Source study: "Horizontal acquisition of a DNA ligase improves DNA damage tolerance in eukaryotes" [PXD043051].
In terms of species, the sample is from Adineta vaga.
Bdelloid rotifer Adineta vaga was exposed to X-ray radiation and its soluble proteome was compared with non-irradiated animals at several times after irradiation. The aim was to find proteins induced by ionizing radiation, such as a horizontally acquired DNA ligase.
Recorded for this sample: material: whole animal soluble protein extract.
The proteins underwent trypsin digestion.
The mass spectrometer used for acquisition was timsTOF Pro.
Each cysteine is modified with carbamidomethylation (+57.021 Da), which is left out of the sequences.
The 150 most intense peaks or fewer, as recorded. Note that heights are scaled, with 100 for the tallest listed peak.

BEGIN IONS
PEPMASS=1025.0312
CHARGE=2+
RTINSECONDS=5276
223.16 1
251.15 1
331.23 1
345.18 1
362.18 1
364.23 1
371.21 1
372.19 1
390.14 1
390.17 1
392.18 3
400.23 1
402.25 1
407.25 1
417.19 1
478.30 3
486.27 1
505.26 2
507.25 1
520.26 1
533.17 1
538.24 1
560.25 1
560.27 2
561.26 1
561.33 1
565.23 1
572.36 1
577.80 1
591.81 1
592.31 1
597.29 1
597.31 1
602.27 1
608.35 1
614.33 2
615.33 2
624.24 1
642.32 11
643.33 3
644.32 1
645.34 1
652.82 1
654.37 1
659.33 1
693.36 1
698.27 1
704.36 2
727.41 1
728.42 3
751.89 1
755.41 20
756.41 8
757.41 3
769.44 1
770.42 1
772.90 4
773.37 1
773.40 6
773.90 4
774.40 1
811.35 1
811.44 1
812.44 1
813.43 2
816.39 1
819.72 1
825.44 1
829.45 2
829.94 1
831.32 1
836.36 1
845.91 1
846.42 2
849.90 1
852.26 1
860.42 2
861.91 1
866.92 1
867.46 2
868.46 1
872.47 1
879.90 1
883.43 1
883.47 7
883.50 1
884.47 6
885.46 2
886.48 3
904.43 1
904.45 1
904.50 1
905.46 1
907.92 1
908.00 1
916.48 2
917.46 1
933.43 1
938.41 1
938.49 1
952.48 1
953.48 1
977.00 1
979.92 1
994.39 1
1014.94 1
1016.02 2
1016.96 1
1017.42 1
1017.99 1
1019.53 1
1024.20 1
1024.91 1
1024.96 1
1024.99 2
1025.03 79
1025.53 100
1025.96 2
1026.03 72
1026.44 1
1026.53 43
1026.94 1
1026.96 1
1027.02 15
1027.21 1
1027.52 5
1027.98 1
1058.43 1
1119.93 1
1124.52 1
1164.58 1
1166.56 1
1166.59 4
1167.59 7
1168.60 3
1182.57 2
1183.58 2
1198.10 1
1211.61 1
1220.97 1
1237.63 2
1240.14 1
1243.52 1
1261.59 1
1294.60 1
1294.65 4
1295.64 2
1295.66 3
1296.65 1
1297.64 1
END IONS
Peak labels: 331.23 [y3 +LAK], 478.30 [y4 +F], 770.42 [y6 +YE], 867.46 [y7 +P], 938.49 [y8 +A], 1166.59 [y10 +PM], 1237.63 [y11 +A], 1294.65 [y12 +G], 704.36 [y13^2 +I], 772.90 [y14^2 +H], 829.45 [y15^2 +L], 392.18 [b3 +YDL], 505.26 [b4 +L], 642.32 [b5 +H], 755.41 [b6 +I], 812.44 [b7 +G], 883.47 [b8 +A], 591.81 [b11^2 +PMA], 1164.58 [b11-H2O], 614.33 [a5], 727.41 [a6], 1016.02 [prec-H2O^2], 1025.03 [prec^2], 364.23 [int LLH], 390.17 [int PYE], 560.25 [int PMAPY], 592.31 [b11^2 isotope], 615.33 [a5 isotope], 643.33 [b5 isotope], 756.41 [b6 isotope], 757.41 [b6 2nd isotope], 773.40 [y14^2 isotope], 773.90 [y14^2 2nd isotope], 829.94 [y15^2 isotope], 868.46 [y7 isotope], 884.47 [b8 isotope], 1025.53 [prec^2 isotope], 1026.03 [prec^2 2nd isotope], 1026.53 [prec^2 3rd isotope], 1295.66 [y12 isotope]
Possible peptides:
1) YDLLHIGAPMAPYEFLAK (prob. 0.99)
Modifications: none
Calculated monoisotopic mass: 2048.0441 Da
Share of listed intensity explained: 73%
Backbone bonds with an ion: 11 of 17
Residues the ladder does not order: Y1-L3, P9-M10, Y13-E14, L16-K18